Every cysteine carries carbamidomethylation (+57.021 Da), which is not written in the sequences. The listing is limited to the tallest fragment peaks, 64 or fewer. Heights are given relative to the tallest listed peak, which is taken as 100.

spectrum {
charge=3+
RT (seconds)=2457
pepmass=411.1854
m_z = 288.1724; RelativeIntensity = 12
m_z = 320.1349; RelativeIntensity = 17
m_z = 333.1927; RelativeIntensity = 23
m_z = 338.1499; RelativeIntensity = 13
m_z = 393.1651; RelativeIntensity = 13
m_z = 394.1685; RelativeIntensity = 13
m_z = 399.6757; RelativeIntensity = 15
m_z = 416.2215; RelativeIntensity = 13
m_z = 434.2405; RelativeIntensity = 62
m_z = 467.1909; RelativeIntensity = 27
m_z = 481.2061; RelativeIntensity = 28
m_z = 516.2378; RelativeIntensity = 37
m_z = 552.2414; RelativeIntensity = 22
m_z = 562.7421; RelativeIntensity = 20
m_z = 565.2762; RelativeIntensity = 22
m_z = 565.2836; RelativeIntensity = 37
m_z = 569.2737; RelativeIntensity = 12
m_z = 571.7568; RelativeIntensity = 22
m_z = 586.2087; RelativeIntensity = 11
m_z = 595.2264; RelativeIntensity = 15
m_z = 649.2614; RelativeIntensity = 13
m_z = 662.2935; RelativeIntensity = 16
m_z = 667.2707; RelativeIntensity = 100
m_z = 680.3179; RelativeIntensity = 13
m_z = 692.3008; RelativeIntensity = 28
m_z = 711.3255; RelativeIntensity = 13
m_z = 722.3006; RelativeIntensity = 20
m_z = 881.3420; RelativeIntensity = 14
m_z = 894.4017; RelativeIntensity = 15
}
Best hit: AEHVDDMTWK
Certainty: 0.99
Mods: none
Precursor mass error: +0.4 ppm
Backbone bonds with an ion: 6 of 9
Order taken from the database: A1-E2, V4-D5, W9-K10
Marked peaks:
mz,ion
320.1349,b3-H2O
333.1927,y2
338.1499,b3
434.2405,y3
467.1909,internal-HVDD
481.2061,internal-EHVD
516.2378,y8²⁺
552.2414,b5
565.2836,y4
571.7568,y9-H2O²⁺
649.2614,b6-H2O
662.2935,y5-H2O
667.2707,b6
680.3179,y5
881.3420,b8-H2O
894.4017,y7

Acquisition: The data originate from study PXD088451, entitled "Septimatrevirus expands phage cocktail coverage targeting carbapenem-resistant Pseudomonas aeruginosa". Protease: trypsin. Measurements were performed with timsTOF HT as the instrument.